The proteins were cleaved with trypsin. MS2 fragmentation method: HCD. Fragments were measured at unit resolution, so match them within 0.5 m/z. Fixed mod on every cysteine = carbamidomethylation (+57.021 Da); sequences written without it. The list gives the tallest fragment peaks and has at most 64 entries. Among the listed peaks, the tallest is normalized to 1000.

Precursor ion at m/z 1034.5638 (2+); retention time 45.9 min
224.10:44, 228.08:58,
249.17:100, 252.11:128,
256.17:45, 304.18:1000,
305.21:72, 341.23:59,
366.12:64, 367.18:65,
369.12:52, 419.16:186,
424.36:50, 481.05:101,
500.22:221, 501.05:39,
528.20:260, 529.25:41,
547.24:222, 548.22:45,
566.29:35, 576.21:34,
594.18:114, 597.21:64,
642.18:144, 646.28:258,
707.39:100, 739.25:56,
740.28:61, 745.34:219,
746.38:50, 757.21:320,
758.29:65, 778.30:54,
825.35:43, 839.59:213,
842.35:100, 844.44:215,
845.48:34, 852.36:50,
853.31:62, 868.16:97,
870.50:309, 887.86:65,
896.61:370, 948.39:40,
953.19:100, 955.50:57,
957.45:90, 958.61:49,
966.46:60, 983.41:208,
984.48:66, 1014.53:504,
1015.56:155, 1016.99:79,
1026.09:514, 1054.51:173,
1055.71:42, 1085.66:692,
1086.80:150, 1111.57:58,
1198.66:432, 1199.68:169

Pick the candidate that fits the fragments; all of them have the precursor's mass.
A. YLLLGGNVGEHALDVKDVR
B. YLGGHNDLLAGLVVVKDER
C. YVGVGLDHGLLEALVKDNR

Final answer: B, YLGGHNDLLAGLVVVKDER. Counting the matched b and y ions gives 6 for A, 22 for B and 5 for C.

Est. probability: 99%
Peak identities: a2 = 249.17 | y2 = 304.18 | y3 = 419.16 | a5 = 500.22 | b5 = 528.20 | y4 = 547.24 | y4 isotope = 548.22 | b6 = 642.18 | y5 = 646.28 | b7-H2O = 739.25 | b7-NH3 = 740.28 | y6 = 745.34 | y6 isotope = 746.38 | b7 = 757.21 | b7 isotope = 758.29 | y15++ = 839.59 | a8 = 842.35 | y7 = 844.44 | y7 isotope = 845.48 | b8-H2O = 852.36 | b8-NH3 = 853.31 | y16++ = 868.16 | b8 = 870.50 | y17++ = 896.61 | y18++ = 953.19 | a9 = 955.50 | y8 = 957.45 | y8 isotope = 958.61 | b9-NH3 = 966.46 | b9 = 983.41 | b9 isotope = 984.48 | y9 = 1014.53 | y9 isotope = 1015.56 | b10 = 1054.51 | y10 = 1085.66 | y10 isotope = 1086.80 | b11 = 1111.57 | y11 = 1198.66 | y11 isotope = 1199.68